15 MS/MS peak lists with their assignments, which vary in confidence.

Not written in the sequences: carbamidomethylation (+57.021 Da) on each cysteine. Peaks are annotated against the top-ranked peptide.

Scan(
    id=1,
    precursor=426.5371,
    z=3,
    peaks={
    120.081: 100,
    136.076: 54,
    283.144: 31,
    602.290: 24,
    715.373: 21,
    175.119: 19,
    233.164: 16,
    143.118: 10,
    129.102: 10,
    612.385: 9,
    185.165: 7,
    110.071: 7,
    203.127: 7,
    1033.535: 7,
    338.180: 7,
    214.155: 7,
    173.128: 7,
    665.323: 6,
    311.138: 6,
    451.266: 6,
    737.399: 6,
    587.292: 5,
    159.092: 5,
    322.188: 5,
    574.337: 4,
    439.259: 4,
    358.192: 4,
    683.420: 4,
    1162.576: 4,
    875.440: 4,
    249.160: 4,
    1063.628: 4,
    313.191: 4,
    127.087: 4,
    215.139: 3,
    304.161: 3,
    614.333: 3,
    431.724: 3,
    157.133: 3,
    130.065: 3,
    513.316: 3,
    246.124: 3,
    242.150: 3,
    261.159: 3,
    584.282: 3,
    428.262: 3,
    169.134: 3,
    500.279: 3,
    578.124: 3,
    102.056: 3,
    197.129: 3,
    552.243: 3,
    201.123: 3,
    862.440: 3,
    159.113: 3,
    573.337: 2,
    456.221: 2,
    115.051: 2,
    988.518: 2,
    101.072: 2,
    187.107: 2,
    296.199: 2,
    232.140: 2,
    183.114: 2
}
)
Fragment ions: none made
Top hit: unknown
Neutral mass: 1276.589 Da

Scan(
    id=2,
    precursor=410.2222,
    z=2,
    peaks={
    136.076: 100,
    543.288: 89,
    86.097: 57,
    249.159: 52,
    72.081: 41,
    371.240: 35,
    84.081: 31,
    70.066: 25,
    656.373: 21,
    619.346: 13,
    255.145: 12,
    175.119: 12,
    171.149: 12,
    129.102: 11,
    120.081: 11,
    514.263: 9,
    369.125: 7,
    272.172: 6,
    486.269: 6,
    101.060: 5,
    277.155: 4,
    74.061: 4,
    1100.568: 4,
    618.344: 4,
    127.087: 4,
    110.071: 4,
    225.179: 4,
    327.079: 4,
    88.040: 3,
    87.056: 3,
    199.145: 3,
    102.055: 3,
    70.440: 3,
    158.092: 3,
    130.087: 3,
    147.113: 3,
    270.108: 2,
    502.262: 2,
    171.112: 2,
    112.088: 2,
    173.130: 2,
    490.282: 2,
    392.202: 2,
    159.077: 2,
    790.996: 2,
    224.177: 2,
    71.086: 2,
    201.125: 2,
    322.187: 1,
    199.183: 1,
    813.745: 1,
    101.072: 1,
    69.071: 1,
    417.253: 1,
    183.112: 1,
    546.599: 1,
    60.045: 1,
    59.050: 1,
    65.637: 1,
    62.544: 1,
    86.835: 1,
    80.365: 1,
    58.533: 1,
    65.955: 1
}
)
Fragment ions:
175.119,y1 +R
272.172,y2 +P
371.240,y3 +V
486.269,y4 +D
543.288,y5 +G
656.373,y6 +L
277.155,b2 +YL
158.092,y1-NH3
255.145,y2-NH3
249.159,a2
171.112,int(LG)
70.066,imm(P)
72.081,imm(V)
86.097,imm(L/I)
88.040,imm(D)
112.088,imm(R-NH3)
136.076,imm(Y)
Top hit: YLGDVPR (confidence 0.95)
Calculated mass: 818.4287 Da | Error: +1.5 ppm | Share of listed intensity explained: 72% | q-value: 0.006 | Neutral mass: 818.430 Da

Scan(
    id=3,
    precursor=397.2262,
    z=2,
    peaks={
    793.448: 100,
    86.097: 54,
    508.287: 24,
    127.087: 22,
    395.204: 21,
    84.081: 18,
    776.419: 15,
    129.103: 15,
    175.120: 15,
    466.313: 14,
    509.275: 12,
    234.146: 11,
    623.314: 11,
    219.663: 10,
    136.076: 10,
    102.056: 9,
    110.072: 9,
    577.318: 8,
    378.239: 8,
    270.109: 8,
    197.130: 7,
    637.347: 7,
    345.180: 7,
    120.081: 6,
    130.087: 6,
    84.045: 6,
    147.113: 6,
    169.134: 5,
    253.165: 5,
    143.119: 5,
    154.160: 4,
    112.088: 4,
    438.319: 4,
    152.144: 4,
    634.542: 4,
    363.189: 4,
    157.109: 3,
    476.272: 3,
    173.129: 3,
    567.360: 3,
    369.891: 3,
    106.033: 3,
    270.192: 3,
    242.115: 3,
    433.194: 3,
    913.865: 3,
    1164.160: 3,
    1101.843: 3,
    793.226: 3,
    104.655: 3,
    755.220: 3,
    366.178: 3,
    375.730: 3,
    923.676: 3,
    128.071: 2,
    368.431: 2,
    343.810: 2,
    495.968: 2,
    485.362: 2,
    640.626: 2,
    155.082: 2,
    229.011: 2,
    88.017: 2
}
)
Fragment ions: none made
Top hit: not identified
Neutral mass: 792.438 Da

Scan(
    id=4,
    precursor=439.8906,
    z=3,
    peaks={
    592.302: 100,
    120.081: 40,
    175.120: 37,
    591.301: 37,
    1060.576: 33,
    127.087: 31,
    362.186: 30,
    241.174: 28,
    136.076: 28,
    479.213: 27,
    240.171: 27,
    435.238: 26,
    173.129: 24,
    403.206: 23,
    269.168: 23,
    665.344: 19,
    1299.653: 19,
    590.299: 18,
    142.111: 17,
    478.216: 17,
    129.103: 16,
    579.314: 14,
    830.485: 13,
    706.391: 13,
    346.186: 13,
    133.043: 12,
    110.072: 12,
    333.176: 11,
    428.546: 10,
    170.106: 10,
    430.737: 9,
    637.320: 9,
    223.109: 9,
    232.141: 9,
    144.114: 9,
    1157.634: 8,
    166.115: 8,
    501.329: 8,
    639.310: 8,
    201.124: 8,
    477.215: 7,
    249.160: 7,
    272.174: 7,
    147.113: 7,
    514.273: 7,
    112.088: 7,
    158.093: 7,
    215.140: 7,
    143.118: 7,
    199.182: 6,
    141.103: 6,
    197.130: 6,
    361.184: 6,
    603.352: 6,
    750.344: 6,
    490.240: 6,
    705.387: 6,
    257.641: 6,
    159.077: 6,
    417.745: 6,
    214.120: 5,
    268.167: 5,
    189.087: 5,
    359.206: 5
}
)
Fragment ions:
175.120,y1 +R
166.115,y2^2+ +R
359.206,y6^2+
830.485,y7 +I
1060.576,y9 +TE
1157.634,y10 +P
579.314,y10^2+
158.093,y1-NH3
133.043,a1
112.088,imm(R-NH3)
Top hit: CPTEIAISDRR (confidence 0.75) or something else (confidence 0.25)
Neutral mass: 1316.650 Da

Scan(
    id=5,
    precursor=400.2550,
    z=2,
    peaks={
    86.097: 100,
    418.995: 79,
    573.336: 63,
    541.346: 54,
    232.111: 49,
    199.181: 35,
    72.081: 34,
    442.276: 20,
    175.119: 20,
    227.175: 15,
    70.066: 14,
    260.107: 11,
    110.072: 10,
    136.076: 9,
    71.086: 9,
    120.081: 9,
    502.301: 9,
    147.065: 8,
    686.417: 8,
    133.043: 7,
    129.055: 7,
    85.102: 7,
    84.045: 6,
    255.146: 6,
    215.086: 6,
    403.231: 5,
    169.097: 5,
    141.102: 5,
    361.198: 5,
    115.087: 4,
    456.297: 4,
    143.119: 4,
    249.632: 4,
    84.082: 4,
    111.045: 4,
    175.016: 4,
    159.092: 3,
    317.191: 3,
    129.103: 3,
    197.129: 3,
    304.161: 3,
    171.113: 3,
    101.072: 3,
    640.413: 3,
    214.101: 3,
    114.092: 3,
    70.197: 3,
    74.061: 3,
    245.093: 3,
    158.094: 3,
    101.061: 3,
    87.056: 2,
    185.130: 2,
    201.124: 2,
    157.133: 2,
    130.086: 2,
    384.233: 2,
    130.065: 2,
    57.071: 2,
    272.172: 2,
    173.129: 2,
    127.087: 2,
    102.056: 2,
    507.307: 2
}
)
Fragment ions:
175.119,y1 +R
304.161,y2 +E
403.231,y3 +V
502.301,y4 +V
573.336,y5 +A
686.417,y6 +L
227.175,b2 +LL
158.094,y1-NH3
199.181,a2
143.119,int(AV-CO)
157.133,int(LA-CO)
171.113,int(AV)
185.130,int(LA)
72.081,imm(V)
84.045,imm(E-H2O)
86.097,imm(L/I)
102.056,imm(E)
Top hit: LLAVVER (confidence 0.95)
Calculated mass: 798.4963 Da | Error: -1.1 ppm | Share of listed intensity explained: 44% | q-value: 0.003 | Neutral mass: 798.495 Da

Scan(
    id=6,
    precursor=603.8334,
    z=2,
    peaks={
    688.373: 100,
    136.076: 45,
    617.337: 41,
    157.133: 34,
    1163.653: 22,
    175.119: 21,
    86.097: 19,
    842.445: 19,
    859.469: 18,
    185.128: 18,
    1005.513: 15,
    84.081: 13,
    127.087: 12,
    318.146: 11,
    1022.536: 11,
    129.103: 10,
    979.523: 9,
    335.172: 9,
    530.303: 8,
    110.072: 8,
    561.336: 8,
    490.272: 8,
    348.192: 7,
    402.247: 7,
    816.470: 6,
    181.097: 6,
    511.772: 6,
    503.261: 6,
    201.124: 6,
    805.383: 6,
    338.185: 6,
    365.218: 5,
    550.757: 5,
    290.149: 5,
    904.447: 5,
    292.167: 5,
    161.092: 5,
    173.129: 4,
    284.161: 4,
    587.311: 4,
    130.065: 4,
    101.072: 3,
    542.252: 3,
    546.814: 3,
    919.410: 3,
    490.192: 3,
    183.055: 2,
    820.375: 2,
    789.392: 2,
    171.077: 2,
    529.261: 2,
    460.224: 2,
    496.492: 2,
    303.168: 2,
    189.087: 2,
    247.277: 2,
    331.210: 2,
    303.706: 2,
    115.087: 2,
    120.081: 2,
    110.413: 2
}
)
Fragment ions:
175.119,y1 +R
290.149,y2 +D
617.337,b5
688.373,b6 +A
816.470,b7 +K
84.081,imm(K-NH3)
120.081,imm(F)
Top hit: RVFVDAKTDR (confidence 0.35) or something else (confidence 0.65)
Neutral mass: 1205.652 Da

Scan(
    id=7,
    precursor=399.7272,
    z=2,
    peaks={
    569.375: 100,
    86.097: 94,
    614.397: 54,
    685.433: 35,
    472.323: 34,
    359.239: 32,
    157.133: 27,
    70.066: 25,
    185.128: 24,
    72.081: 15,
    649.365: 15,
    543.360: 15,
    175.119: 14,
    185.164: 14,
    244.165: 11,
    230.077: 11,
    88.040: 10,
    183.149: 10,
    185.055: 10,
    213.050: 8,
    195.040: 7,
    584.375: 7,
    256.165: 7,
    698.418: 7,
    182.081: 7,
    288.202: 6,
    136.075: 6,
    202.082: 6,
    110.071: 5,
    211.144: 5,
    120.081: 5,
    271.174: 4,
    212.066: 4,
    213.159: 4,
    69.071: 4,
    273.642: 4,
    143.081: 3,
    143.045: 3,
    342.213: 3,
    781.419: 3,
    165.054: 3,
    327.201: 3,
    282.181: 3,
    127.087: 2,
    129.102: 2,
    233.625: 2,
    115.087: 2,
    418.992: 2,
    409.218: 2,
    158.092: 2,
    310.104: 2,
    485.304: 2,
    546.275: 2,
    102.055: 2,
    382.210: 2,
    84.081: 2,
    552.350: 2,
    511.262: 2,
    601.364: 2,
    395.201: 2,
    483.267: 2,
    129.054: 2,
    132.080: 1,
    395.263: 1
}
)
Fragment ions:
175.119,y1 +R
288.202,y2 +L
359.239,y3 +A
472.323,y4 +L
569.375,y5 +P
342.213,y6^2+ +N
230.077,b2 +DN
158.092,y1-NH3
271.174,y2-NH3
552.350,y5-NH3
212.066,b2-H2O
213.050,b2-NH3
310.104,b3-NH3
88.040,a1
202.082,a2
157.133,int(LA-CO)
183.149,int(PL-CO)
185.128,int(LA)
211.144,int(PL)
282.181,int(PLA)
395.263,int(PLAL)
70.066,imm(P)
86.097,imm(L/I)
Top hit: DNPLALR (confidence 0.98)
Calculated mass: 797.4396 Da | Error: +0.4 ppm | Share of listed intensity explained: 61% | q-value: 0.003 | Neutral mass: 797.440 Da

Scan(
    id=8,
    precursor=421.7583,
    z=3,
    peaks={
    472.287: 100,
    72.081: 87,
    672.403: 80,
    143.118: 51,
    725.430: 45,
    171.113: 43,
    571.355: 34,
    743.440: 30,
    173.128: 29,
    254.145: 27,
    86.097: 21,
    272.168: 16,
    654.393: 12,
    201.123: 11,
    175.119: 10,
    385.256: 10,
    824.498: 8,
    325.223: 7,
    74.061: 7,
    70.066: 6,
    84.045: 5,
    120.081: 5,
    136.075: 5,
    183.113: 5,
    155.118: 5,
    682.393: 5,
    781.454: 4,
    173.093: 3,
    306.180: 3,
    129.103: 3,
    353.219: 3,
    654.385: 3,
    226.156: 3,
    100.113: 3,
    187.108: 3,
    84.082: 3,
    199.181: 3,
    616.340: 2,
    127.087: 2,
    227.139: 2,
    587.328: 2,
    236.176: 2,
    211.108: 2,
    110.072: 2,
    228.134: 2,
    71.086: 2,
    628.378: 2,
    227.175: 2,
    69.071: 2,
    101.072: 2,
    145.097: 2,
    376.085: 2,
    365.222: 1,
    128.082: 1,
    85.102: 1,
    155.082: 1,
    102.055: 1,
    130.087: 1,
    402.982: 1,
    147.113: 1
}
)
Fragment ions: none made
Top hit: no peptide assigned
Neutral mass: 1262.253 Da

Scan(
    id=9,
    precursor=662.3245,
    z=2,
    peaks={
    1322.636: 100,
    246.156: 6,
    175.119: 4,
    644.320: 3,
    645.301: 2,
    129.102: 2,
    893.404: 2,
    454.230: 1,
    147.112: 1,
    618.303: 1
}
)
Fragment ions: none made
Top hit: no confident match
Neutral mass: 1322.634 Da

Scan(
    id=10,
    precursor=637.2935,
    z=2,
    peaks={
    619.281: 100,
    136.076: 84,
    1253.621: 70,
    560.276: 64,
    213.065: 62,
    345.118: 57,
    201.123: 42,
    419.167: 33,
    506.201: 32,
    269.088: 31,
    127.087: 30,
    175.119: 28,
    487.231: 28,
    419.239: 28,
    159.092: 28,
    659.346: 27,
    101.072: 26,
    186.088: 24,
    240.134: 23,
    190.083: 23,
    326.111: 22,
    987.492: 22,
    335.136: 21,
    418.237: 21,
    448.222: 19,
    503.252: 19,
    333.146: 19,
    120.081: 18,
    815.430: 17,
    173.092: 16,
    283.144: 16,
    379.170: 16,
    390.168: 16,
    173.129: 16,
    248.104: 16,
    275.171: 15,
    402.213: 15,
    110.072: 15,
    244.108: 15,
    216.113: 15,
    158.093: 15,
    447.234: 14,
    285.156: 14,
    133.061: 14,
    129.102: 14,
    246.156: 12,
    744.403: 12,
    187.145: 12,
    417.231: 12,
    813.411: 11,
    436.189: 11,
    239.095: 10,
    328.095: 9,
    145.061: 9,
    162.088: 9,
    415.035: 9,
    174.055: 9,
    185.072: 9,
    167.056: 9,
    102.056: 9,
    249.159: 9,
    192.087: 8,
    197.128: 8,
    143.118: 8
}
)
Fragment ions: none made
Top hit: not identified
Neutral mass: 1272.572 Da

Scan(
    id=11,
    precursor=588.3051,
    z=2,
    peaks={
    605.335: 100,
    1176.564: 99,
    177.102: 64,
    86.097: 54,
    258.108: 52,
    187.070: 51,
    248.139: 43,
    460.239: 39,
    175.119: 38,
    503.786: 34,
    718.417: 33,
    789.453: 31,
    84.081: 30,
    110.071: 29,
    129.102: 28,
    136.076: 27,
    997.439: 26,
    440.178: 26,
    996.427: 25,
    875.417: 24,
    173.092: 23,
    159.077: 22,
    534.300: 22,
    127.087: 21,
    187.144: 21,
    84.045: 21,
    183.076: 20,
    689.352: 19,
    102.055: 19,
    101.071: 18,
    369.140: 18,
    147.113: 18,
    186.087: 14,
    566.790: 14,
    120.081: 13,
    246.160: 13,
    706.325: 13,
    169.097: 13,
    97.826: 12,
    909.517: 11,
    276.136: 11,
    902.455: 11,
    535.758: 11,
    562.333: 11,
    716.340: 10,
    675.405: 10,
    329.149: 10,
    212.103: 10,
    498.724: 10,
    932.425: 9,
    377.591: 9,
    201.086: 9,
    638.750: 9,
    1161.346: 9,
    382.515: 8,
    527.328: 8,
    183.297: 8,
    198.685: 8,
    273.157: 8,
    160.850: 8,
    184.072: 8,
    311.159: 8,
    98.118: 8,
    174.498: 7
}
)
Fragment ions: none made
Top hit: unknown
Neutral mass: 1174.596 Da

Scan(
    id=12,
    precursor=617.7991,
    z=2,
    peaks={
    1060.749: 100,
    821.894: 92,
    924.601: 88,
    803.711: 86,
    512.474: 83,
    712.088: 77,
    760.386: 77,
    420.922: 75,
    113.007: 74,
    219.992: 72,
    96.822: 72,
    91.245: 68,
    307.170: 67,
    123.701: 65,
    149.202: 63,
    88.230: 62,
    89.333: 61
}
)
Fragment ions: none made
Top hit: no peptide assigned
Neutral mass: 1233.584 Da

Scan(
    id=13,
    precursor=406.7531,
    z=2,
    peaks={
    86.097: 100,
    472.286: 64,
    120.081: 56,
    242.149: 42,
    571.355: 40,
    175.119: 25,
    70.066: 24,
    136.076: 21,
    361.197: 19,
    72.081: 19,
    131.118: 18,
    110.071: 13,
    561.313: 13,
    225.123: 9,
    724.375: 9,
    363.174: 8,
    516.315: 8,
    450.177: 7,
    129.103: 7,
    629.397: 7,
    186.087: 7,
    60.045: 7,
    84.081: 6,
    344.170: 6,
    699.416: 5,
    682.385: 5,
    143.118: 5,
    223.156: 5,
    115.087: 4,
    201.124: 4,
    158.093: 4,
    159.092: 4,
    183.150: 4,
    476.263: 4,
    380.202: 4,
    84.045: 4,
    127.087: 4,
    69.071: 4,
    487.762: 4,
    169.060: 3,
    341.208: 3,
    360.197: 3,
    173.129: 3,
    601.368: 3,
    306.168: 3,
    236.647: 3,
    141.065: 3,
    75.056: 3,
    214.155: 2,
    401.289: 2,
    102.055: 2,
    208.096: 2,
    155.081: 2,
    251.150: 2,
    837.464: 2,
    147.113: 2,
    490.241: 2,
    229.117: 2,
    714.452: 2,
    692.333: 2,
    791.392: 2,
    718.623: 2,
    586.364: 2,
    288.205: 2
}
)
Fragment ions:
175.119,y1 +R
288.205,y2 +L
472.286,y4 +PS
236.647,y4^2+
571.355,y5 +V
699.416,y6 +Q
242.149,b2 +LQ
158.093,y1-NH3
682.385,y6-NH3
341.208,y6-H2O^2+
225.123,b2-NH3
214.155,a2
173.129,int(SL-CO)
201.124,int(SL)
60.045,imm(S)
70.066,imm(P)
72.081,imm(V)
84.045,imm(Q-NH3)
86.097,imm(L/I)
Top hit: LQVPSLR (confidence 0.70) or something else (confidence 0.30)
Neutral mass: 811.492 Da

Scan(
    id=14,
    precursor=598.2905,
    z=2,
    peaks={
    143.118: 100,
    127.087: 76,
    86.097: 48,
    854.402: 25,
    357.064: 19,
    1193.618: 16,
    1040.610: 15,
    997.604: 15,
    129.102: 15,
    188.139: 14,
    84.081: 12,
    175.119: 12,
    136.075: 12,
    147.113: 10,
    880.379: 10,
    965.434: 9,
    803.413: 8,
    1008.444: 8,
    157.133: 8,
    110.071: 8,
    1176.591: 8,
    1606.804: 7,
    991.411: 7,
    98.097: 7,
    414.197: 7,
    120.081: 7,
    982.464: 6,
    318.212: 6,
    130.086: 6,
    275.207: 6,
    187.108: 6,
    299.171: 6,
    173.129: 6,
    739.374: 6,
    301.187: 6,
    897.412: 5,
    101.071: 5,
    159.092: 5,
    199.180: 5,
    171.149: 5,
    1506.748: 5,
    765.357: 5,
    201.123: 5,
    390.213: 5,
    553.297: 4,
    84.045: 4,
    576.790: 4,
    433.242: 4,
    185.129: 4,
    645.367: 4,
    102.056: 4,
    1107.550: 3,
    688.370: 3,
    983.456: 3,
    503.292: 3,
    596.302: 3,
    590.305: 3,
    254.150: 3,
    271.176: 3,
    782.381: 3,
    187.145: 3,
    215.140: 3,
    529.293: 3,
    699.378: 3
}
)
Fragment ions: none made
Top hit: no peptide assigned
Neutral mass: 1194.566 Da

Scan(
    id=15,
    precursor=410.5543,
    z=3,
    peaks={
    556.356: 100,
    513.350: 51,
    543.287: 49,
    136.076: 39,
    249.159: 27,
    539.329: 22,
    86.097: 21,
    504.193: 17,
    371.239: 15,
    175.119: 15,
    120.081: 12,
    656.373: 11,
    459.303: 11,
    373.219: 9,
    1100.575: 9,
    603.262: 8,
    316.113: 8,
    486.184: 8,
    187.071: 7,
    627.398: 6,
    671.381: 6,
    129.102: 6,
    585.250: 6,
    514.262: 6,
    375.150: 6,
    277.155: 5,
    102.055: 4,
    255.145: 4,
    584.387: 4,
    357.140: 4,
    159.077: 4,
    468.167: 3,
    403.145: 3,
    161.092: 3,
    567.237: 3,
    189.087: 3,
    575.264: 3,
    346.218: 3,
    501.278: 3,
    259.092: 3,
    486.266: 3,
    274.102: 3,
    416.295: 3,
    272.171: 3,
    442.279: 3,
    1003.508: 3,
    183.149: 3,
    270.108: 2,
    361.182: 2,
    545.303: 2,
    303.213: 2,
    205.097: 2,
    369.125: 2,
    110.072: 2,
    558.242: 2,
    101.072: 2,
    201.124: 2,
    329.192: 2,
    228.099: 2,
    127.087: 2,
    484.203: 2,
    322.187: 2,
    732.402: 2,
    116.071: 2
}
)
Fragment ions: none made
Top hit: unassigned
Neutral mass: 1228.641 Da

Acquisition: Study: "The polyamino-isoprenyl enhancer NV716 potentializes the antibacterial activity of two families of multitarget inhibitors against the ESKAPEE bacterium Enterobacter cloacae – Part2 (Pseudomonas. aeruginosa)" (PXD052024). organism=Pseudomonas aeruginosa BWHPSA046. Target proteins of the cyclophostin/cyclipostin analog inhibitor probe CyC32yne were captured from a total lysate of Pseudomonas aeruginosa PAO1 by click-chemistry activity-based protein profiling. Probe-treated lysate was compared with a DMSO control lysate by label-free proteomics. Protease used: trypsin. Spectrometer: Q Exactive Plus. Where isotope peaks gave a fragment's charge, it was converted to its singly charged m/z.